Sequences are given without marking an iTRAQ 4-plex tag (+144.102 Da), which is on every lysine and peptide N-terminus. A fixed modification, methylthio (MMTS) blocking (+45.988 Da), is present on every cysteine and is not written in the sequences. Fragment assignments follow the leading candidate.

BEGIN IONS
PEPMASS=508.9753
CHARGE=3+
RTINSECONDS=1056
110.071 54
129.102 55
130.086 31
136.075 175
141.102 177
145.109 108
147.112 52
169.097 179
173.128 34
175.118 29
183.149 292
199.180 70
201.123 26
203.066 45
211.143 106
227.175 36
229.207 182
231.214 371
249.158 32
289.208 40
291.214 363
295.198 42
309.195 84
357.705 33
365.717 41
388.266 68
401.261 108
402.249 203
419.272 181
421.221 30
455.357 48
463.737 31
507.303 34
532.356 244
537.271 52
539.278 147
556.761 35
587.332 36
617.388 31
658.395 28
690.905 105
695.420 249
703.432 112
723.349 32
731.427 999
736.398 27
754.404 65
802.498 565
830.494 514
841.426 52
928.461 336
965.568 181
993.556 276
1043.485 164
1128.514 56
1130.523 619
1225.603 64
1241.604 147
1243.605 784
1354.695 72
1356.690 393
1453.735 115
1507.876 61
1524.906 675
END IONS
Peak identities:
- b4, 731.427
- precursor, 1524.906
- a5, 802.498
- b5, 830.494
- y1, 291.214
- b6, 993.556
- y4, 695.420
- y3, 532.356
- y2-NH3, 402.249
- a6, 965.568
- y2, 419.272
- immonium Y, 136.075
- a4, 703.432
- whole tag, 145.109
- y2-H2O, 401.261
- b3++, 309.195
- b4-NH3++, 357.705
- b3, 617.388
Shortlist:
- AKENVYIQK 99%
Formula: C61[13C]9H117N16[15N]3O18
Precursor error: +0.2 ppm
Explained intensity: 48%
Residues whose order the peaks leave open: A1-E3

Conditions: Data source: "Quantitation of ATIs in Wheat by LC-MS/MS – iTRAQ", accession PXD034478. Species listed for the study: Triticum aestivum and Triticum turgidum subsp. durum. Experimental condition: material: wholemeal flour (grain); extract: total extractable protein (50% 1-propanol, Tris-HCl, DTT), tryptic peptides; itraq mix: control cultivar (114, 116) and ATI-silenced line (115, 117). Cleavage enzyme: trypsin. Instrument: Q Exactive HF.